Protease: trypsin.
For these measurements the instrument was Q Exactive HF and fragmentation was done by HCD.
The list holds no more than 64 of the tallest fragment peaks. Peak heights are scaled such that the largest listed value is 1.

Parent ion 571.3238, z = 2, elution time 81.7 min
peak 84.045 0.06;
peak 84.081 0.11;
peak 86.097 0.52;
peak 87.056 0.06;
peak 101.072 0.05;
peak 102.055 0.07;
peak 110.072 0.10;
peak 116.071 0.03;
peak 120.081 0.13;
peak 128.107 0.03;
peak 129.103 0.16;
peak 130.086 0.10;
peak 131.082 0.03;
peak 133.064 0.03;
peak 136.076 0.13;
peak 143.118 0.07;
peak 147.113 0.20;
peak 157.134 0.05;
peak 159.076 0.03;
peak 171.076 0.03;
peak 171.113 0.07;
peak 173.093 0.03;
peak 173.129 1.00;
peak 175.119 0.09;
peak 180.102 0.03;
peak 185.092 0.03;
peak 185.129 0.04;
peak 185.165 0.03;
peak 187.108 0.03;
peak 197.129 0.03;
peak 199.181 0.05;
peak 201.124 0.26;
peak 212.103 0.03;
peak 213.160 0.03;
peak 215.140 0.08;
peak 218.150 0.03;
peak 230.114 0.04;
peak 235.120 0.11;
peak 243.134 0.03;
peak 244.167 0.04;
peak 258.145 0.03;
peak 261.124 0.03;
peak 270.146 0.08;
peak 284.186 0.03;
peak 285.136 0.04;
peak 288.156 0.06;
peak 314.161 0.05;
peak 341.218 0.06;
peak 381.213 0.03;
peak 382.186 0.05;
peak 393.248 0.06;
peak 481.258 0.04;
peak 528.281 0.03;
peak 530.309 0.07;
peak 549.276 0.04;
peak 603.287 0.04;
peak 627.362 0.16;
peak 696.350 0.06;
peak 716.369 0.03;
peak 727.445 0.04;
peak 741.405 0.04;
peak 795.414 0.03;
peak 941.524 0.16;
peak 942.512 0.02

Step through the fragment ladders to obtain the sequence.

The precursor is at m/z 571.3238, its charge is 2+, and its neutral mass is 1140.633 Da.

Take water plus a proton (19.018) as the start and read the y series from the C-terminus:
y1 147.113: +128.095 = K
y3 393.248: +246.135 = perhaps F + V (order unknown)
y4 530.309: +137.061 = H
y5 627.362: +97.053 = P
y6 741.405: +114.043 = N
y8 941.524: +200.119 = perhaps L/I + S, or T + V (order unknown)
The gap from the last y ion to the whole peptide (MH+) is 200.12, which corresponds to perhaps L/I + S, or T + V (order unknown)

b series (read from the N-terminus; start 1.007, a proton):
b2 201.124: +200.117 = perhaps L/I + S, or T + V (order unknown)
b3 288.156: +87.032 = S

Joining the ladders at b 288.156 and y 741.405: 113.09 = L/I

These singly charged ions give only part of the sequence: {200.117}SLNPH{246.135}K. L stands for leucine or isoleucine, which have the same mass.

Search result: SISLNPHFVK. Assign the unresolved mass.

Gap 200.117 -> SI (200.116)
Gap 246.135 -> FV (246.137)
Calculated mass 1140.629 Da; observed 1140.633 Da.

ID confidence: firm
Assignments: 84.081 = immonium K-NH3 | 86.097 = immonium L/I | 87.056 = immonium N | 110.072 = immonium H | 120.081 = immonium F | 129.103 = y1-H2O | 130.086 = y1-NH3 | 147.113 = y1 | 173.129 = a2 | 201.124 = b2 | 212.103 = int. NP | 235.120 = int. PH | 270.146 = b3-H2O | 285.136 = int. HF | 288.156 = b3 | 382.186 = int. PHF | 393.248 = y3 | 481.258 = int. PHFV | 530.309 = y4 | 627.362 = y5 | 741.405 = y6 | 941.524 = y8